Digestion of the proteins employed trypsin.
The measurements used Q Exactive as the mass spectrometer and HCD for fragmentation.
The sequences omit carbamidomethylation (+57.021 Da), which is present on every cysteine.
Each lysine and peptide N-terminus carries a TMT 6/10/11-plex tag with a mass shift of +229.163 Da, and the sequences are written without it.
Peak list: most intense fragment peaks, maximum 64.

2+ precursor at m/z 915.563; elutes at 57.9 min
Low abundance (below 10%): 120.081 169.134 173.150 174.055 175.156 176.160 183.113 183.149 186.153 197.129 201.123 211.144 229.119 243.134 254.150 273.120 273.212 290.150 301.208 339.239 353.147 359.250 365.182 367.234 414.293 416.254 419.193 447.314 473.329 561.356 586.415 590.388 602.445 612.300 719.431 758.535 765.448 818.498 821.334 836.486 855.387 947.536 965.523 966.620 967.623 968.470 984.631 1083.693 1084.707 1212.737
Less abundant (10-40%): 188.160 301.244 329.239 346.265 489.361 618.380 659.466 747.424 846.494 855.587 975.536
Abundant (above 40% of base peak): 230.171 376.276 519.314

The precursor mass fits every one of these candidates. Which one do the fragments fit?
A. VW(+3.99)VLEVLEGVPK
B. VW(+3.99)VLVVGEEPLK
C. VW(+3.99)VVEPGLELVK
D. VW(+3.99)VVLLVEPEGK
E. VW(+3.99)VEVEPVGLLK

Option E: VW(+3.99)VEVEPVGLLK. Matched b and y ion counts: 6 for A, 7 for B, 7 for C, 5 for D and 15 for E.

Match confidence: very likely, 90%
Annotated peaks:
y1 376.276
y2 489.361
y3 602.445
y4 659.466
y5 758.535
y6 855.587
y7 984.631
y8 1083.693
y9 1212.737
b1 329.239
b2 519.314
b3 618.380
b4 747.424
b5 846.494
b6 975.536
y1-NH3 359.250
y7-H2O 966.620
a1 301.244
a3 590.388
a4 719.431
a5 818.498
a6 947.536
int. PV-CO 169.134
int. PV 197.129
int. VE-CO 201.123
int. VE 229.119
int. PVG 254.150
int. W(+3.99)V 290.150
int. PVGL 367.234
int. W(+3.99)VE 419.193
cleaved tag 230.171